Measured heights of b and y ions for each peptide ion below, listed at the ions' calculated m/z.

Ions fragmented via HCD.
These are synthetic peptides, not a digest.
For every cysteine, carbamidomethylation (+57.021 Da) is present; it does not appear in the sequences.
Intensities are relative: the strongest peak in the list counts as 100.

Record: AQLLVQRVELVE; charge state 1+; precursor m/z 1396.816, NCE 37
200.103,73 <b2>
247.129,2 <y2>
313.187,100 <b3>
426.271,37 <b4>
525.340,13 <b5>
653.398,4 <b6>
744.425,6 <y6>
809.499,16 <b7>
872.484,4 <y7>
908.568,3 <b8>
971.552,3 <y8>
1037.610,22 <b9>
1084.636,2 <y9>
1150.694,8 <b10>
1249.763,5 <b11>

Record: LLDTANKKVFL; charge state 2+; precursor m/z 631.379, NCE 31
132.102,34 <y1>
227.175,48 <b2>
279.170,100 <y2>
342.202,32 <b3>
460.782,30 <y8(2+)>
492.298,16 <b9(2+)>
506.334,21 <y4>
518.295,53 <y9(2+)>
565.832,33 <b10(2+)>
574.837,79 <y10(2+)>
634.429,15 <y5>
748.472,15 <y6>
819.509,27 <y7>
884.520,24 <b8>
920.556,21 <y8>
983.588,42 <b9>
1035.583,65 <y9>

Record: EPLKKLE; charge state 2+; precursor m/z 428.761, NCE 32
148.060,100 <y1>
227.103,2 <b2>
259.171,1 <y4(2+)>
261.145,27 <y2>
315.713,11 <y5(2+)>
355.234,24 <b6(2+)>
364.239,52 <y6(2+)>
389.239,59 <y3>
468.282,2 <b4>
517.334,56 <y4>
596.377,4 <b5>
630.419,31 <y5>
709.461,12 <b6>
727.471,4 <y6>

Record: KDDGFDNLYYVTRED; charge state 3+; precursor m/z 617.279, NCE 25
134.045,3 <y1>
263.087,1 <y2>
310.156,6 <y5(2+)>
391.688,16 <y6(2+)>
396.662,5 <b7(2+)>
419.188,8 <y3>
453.204,11 <b8(2+)>
473.219,10 <y7(2+)>
520.236,44 <y4>
534.735,6 <b9(2+)>
563.246,3 <b5>
616.267,4 <b10(2+)>
619.305,59 <y5>
678.273,5 <b6>
782.368,100 <y6>
792.316,38 <b7>
794.376,9 <b13(2+)>
858.897,4 <b14(2+)>
905.400,59 <b8>
945.431,31 <y7>
1068.463,24 <b9>
1231.527,7 <b10>

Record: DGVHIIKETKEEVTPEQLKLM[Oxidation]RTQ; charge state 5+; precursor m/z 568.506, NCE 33
147.076,31 <y1>
173.056,7 <b2>
248.124,3 <y2>
272.124,3 <b3>
332.676,2 <y5(2+)>
396.723,6 <y6(2+)>
404.225,7 <y3>
409.183,31 <b4>
420.564,52 <y10(3+)>
446.748,3 <b8(2+)>
453.266,8 <y7(2+)>
454.247,5 <y11(3+)>
460.577,3 <b12(3+)>
487.269,13 <y12(3+)>
493.600,4 <b13(3+)>
497.272,4 <b9(2+)>
517.295,16 <y8(2+)>
522.267,25 <b5>
527.282,7 <b14(3+)>
530.284,2 <y13(3+)>
551.261,14 <y4>
559.633,2 <b15(3+)>
561.319,6 <b10(2+)>
581.816,21 <y9(2+)>
615.996,2 <y15(3+)>
625.841,5 <b11(2+)>
630.342,100 <y10(2+)>
635.351,12 <b6>
645.334,2 <b17(3+)>
649.679,1 <y16(3+)>
664.345,19 <y5>
680.866,16 <y11(2+)>
690.362,12 <b12(2+)>
739.896,10 <b13(2+)>
763.446,2 <b7>
790.420,5 <b14(2+)>
792.440,10 <y6>
794.922,2 <y13(2+)>
859.443,2 <y14(2+)>
905.524,5 <y7>
993.536,1 <b9>
1033.582,2 <y8>